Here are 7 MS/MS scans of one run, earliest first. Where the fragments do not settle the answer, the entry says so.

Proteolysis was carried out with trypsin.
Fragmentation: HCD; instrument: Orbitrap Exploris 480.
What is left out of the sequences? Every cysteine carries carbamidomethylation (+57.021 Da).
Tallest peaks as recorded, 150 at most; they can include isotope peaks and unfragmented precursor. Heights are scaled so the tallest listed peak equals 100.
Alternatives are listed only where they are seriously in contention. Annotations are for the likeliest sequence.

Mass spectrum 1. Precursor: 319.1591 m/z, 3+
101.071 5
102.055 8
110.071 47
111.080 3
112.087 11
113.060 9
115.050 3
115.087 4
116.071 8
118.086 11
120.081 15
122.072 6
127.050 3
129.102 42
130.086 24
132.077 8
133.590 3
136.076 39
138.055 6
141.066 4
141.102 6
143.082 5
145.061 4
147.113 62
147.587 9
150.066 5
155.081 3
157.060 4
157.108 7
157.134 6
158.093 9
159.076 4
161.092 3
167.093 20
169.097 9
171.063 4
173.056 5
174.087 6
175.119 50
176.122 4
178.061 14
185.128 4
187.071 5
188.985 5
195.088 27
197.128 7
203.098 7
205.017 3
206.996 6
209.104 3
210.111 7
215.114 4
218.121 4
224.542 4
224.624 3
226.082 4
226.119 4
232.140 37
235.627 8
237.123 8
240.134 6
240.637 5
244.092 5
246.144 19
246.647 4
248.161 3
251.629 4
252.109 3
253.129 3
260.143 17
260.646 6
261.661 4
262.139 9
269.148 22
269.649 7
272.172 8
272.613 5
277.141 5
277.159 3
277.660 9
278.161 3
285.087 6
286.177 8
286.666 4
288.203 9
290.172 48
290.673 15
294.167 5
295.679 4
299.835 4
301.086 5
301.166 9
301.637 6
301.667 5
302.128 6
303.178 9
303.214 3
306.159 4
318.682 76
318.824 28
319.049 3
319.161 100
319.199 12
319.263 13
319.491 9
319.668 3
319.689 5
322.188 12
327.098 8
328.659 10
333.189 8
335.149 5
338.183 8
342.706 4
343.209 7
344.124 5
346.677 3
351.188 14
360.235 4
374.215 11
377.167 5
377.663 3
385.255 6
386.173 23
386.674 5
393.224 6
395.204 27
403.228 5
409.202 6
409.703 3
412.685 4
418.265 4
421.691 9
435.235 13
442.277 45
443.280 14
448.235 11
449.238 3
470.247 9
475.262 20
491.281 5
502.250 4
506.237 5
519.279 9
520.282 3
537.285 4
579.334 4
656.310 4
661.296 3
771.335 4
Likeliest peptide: unassigned
Measured neutral mass: 954.455 Da

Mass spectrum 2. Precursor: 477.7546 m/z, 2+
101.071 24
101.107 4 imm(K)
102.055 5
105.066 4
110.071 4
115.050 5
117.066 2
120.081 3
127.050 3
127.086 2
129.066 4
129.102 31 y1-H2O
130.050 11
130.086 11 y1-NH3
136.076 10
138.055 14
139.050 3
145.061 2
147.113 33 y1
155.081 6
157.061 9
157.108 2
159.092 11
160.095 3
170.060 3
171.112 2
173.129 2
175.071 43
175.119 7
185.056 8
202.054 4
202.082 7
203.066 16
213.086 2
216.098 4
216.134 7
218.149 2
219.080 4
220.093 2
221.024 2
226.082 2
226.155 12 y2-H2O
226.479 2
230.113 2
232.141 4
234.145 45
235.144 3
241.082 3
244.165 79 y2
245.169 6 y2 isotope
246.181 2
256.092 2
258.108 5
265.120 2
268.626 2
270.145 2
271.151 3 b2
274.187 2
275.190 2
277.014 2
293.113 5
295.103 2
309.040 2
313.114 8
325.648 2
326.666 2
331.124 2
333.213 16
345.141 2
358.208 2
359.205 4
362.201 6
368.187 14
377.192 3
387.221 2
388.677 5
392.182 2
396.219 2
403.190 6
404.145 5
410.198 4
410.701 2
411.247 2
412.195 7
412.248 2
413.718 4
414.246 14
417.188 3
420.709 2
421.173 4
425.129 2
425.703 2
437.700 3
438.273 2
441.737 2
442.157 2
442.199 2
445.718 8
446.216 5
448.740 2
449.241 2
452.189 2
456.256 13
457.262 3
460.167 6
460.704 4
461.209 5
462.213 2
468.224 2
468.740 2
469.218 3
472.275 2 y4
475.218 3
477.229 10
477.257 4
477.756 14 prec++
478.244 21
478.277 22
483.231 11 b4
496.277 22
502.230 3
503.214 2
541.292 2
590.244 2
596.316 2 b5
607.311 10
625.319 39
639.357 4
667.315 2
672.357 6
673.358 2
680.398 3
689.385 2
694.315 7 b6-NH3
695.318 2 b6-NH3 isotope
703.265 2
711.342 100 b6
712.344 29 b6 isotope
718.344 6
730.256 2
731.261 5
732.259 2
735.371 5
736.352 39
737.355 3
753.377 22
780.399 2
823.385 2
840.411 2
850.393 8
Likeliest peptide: RNPDLDPK
Posterior probability: 55%
Alternatives: anything else (confidence 45%)
Measured neutral mass: 953.495 Da
Likely co-fragmented peptide: DSQEYVSK (2+, m/z 478.22): 203.066 = b2, 234.145 = y2, 331.124 = b3, 333.213 = y3, 460.167 = b4, 496.277 = y4, 625.319 = y5, 753.377 = y6, 840.411 = y7

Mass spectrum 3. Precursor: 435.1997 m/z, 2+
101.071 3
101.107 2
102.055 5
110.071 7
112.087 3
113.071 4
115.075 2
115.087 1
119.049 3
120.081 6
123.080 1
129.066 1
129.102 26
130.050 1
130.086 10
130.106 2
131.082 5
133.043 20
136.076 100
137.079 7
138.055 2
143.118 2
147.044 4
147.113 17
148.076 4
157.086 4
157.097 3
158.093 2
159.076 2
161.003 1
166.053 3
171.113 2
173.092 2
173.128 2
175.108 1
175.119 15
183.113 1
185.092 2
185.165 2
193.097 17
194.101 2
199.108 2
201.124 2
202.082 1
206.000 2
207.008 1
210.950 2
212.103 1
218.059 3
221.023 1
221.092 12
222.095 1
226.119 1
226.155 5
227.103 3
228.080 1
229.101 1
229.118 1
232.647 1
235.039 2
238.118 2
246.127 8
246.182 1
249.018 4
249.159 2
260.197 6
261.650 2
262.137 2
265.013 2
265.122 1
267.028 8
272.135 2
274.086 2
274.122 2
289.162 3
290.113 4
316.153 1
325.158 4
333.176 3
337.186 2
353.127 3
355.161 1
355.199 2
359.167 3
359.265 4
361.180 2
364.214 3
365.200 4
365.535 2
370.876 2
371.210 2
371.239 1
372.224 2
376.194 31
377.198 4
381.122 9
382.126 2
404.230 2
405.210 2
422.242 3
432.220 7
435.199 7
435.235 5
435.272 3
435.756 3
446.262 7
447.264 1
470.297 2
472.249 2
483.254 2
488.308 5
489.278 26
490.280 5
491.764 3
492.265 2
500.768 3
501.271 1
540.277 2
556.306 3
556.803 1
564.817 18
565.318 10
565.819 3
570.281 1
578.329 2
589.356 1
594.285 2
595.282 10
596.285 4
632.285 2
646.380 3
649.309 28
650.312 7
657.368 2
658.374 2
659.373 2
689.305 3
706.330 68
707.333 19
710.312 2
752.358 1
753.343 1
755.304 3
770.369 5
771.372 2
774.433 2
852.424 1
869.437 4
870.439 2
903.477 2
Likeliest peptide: none found
Measured neutral mass: 868.385 Da

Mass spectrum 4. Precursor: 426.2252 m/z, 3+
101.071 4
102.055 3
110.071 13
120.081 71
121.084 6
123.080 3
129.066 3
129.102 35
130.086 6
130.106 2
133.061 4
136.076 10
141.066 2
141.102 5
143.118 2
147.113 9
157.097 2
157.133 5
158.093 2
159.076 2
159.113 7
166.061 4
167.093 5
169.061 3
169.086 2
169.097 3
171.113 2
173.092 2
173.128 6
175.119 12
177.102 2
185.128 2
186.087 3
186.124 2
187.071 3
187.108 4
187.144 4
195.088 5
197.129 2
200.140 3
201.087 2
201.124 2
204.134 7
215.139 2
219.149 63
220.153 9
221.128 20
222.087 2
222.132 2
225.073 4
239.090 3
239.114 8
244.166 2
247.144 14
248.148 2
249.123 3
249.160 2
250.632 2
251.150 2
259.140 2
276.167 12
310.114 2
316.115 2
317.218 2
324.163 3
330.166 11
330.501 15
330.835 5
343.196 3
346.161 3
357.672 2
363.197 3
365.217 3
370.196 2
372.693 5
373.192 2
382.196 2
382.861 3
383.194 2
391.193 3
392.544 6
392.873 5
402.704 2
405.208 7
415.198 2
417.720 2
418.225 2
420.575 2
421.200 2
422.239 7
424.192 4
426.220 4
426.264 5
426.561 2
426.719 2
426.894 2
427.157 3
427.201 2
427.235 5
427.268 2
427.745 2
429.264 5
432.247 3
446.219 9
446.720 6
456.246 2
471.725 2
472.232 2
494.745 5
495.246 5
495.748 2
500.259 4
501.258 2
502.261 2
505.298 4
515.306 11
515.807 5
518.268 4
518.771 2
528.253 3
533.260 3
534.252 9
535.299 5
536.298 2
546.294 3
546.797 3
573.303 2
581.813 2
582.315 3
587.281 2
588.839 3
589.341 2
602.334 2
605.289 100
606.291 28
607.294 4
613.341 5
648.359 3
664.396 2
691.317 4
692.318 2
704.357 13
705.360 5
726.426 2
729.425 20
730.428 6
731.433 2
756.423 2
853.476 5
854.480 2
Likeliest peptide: no peptide assigned
Measured neutral mass: 1275.654 Da

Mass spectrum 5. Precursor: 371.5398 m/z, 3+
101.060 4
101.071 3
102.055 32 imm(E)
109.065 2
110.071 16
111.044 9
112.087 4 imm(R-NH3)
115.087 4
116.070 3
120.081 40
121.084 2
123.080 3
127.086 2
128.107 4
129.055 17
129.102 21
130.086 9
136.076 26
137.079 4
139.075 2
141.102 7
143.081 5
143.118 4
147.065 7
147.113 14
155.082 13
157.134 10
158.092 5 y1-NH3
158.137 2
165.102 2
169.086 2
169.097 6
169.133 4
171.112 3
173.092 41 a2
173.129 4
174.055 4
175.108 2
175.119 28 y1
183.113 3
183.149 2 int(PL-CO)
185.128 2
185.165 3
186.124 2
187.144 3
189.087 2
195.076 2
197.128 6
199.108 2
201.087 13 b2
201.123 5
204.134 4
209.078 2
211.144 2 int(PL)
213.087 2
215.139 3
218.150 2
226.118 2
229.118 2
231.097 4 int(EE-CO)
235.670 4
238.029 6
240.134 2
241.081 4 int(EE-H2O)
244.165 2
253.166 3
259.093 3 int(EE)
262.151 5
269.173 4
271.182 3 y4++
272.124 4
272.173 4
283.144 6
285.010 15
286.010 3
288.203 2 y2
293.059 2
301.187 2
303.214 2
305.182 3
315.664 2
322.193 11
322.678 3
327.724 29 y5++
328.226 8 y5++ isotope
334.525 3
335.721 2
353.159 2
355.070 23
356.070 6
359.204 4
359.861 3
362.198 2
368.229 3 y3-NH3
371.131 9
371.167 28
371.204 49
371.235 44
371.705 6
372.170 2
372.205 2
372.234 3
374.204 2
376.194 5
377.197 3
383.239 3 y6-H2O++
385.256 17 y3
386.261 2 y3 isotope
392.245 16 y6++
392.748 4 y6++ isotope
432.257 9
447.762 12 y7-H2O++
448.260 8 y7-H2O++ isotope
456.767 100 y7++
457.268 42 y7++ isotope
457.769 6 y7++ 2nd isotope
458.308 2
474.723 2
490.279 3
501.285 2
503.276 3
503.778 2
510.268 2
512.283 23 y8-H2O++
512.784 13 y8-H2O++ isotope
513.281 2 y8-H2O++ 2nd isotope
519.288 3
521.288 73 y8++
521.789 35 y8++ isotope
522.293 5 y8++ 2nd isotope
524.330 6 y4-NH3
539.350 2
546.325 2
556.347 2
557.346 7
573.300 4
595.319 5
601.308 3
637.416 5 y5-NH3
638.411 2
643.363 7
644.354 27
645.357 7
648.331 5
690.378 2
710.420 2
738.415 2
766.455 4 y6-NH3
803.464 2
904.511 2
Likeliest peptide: AEEELRPLR
Posterior probability: 99%
Formula: C47H81N15O16
Calculated mass: 1111.5986 Da
Backbone bonds with an ion: 8 of 8
Measured neutral mass: 1111.598 Da
Order not shown by the fragments: none

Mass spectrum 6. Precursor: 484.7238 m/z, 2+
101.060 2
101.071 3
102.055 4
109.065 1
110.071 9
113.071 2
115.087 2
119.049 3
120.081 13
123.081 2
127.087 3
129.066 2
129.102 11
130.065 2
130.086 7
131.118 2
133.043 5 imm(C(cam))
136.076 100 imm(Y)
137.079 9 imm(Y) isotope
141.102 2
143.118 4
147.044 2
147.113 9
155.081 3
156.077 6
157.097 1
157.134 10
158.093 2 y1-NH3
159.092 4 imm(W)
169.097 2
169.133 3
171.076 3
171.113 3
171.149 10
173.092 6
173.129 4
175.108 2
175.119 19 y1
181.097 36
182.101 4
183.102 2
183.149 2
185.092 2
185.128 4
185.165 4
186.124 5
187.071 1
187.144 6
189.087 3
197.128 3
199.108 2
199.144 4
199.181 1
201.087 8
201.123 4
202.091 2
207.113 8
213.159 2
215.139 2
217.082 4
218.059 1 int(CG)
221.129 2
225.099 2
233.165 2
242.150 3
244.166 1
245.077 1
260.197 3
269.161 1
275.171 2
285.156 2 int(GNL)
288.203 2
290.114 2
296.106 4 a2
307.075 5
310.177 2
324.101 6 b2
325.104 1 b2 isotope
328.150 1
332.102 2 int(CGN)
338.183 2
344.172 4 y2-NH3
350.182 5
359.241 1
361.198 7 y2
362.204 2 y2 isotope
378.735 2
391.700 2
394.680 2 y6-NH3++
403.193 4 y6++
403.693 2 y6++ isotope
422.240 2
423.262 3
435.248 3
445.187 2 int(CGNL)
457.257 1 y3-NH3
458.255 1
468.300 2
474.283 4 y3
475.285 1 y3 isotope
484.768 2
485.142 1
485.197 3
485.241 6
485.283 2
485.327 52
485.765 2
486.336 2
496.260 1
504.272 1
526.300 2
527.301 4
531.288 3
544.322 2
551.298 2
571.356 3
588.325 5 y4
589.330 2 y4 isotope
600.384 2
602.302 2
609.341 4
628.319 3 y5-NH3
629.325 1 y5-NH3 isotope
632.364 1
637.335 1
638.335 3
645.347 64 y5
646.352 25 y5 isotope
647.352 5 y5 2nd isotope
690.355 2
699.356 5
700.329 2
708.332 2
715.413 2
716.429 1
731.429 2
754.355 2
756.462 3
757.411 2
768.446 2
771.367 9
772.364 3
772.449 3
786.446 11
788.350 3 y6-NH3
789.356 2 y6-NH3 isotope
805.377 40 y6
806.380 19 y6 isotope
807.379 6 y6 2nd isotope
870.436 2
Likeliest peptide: YCGNLWR
Posterior probability: 98%
Formula: C43H61N13O11S
Calculated mass: 967.4334 Da
Backbone bonds with an ion: 6 of 6
Measured neutral mass: 967.433 Da
Order not shown by the fragments: none

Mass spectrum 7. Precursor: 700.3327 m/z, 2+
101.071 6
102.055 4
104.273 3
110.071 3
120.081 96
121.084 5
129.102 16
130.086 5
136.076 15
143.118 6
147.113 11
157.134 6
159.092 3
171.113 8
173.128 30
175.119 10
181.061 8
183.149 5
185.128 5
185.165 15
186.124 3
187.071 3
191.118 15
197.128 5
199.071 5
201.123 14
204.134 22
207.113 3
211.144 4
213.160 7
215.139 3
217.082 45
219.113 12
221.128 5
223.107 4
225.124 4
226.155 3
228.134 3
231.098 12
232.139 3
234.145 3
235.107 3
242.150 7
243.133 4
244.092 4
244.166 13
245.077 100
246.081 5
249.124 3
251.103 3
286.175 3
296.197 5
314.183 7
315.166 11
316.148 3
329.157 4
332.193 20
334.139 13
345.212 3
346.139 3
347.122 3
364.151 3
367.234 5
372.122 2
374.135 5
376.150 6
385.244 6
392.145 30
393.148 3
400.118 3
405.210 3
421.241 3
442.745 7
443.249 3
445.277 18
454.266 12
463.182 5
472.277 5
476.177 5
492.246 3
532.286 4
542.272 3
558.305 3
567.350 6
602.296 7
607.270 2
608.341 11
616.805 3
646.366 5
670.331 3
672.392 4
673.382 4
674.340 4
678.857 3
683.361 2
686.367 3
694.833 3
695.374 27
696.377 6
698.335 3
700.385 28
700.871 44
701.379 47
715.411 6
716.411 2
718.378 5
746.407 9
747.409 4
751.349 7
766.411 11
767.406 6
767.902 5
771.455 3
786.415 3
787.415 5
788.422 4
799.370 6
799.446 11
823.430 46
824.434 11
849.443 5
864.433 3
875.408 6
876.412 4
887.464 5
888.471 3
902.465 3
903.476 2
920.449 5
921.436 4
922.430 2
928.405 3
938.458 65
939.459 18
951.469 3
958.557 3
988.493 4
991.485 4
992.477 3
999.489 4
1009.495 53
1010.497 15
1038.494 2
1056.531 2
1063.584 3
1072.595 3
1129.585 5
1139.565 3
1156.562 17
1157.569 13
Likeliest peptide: no confident match
Measured neutral mass: 1398.651 Da